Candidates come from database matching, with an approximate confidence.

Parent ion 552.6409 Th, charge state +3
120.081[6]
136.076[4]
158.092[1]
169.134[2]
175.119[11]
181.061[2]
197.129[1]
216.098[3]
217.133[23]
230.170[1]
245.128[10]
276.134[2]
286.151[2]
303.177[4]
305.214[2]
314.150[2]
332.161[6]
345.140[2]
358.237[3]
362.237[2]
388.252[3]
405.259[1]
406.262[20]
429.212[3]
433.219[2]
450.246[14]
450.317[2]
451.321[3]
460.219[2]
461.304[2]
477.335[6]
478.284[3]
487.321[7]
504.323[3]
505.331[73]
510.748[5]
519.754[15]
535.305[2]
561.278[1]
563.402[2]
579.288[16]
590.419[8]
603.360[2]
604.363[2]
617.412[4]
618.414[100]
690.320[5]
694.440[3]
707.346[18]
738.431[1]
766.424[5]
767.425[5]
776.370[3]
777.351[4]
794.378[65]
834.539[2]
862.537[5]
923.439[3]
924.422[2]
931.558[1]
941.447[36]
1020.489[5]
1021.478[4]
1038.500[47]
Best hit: (tmtpro)-TVLPFSQEFQR
ID confidence: 0.99
PTMs: a TMTpro tag on the N-terminus
Formula: C70[13C]7H119N17[15N]2O21
Mass error: +0.3 ppm
From protein: Cytoplasmic FMR1-interacting protein 1 (Cyfip1, Q7TMB8)
Species: Mus musculus
Neutral mass: 1654.901 Da
Peak assignments: 120.081 imm. F, 158.092 y1-NH3, 175.119 y1, 216.098 internal SQ, 217.133 internal PF-CO, 245.128 internal PF, 276.134 internal FQ, 286.151 y2-NH3, 303.177 y2, 305.214 intact tag, 314.150 internal PFS-H2O, 332.161 internal PFS, 345.140 internal SQE, 406.262 b1, 433.219 y3-NH3, 450.246 y3, 460.219 internal PFSQ, 477.335 a2, 487.321 b2-H2O, 505.331 b2, 510.748 y8-H2O++, 519.754 y8++, 561.278 y4-H2O, 579.288 y4, 590.419 a3, 618.414 b3, 690.320 y5-NH3, 707.346 y5, 776.370 y6-H2O, 777.351 y6-NH3, 794.378 y6, 834.539 a5, 862.537 b5, 923.439 y7-H2O, 924.422 y7-NH3, 931.558 b6-H2O, 941.447 y7, 1020.489 y8-H2O, 1021.478 y8-NH3, 1038.500 y8

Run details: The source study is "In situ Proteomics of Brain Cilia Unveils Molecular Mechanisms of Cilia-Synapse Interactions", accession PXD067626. The sample was prepared from Mus musculus. Sample details: extract: streptavidin-enriched biotinylated proteins; fraction: fraction 8. The proteins had been digested by trypsin. The fragmentation method was HCD.